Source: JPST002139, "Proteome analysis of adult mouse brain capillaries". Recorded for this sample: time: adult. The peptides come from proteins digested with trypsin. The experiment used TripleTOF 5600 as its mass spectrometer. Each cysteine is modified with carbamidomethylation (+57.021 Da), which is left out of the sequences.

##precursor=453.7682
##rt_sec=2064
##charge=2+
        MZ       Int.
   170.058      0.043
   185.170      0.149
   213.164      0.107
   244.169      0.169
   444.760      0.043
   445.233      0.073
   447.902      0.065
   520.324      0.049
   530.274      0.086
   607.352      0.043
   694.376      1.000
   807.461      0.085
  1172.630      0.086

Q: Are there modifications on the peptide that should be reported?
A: The answer is no.

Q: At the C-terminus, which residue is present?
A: Lysine, K.

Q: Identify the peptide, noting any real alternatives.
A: VISSYLPK (confidence 0.99)

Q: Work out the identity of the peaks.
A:
- a2, 185.170
- b2, 213.164
- y2, 244.169
- prec-H2O++, 444.760
- y4, 520.324
- y5, 607.352
- y6, 694.376
- y7, 807.461